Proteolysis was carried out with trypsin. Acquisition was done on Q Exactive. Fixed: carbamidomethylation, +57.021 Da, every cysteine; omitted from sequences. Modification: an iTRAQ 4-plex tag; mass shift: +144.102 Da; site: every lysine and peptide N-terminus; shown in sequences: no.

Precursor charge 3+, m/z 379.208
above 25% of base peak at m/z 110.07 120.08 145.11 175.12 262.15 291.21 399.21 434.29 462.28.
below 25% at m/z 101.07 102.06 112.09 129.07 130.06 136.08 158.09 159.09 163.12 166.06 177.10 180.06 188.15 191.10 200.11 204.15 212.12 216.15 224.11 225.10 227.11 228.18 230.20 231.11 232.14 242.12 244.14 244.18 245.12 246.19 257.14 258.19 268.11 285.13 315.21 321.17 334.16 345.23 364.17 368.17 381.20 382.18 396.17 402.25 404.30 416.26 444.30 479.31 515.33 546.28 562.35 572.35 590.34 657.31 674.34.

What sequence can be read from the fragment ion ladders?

The precursor at m/z 379.208 with charge 3+ has a neutral mass of 1134.602 Da.

y ions, from the C-terminus, starting at water plus a proton (19.018):
y1 175.12: +156.10 = R
y2 262.15: +87.03 = S
y3 399.21: +137.06 = H
y4 546.28: +147.07 = F
y5 674.34: +128.06 = Q
The gap from the last y ion to the whole peptide (MH+) is 461.27, which corresponds to residues left unassigned

b ions in order from the N-terminus, measured from a proton (1.007):
b1 258.19: +257.18 = L/I with the terminal +144.10
b2 315.21: +57.02 = G
b3 462.28: +147.07 = F
b4 590.34: +128.06 = Q

For the matched peptide, LGFQFHSR, the calculated mass is 1134.606 Da. The mass differences alone cannot distinguish L from I.

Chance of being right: 99%
Fragment matches:
mz,ion
101.07,imm. Q
110.07,imm. H
112.09,imm. R-17
120.08,imm. F
145.11,tag ion
158.09,y1-17
175.12,y1
191.10,y3-18^2
200.11,y3^2
225.10,internal HS
230.20,a1
244.14,y2-18
245.12,y2-17
257.14,internal FH-28
258.19,b1
262.15,y2
285.13,internal FH
315.21,b2
381.20,y3-18
382.18,y3-17
399.21,y3
434.29,a3
462.28,b3
546.28,y4
562.35,a4
590.34,b4
657.31,y5-17
674.34,y5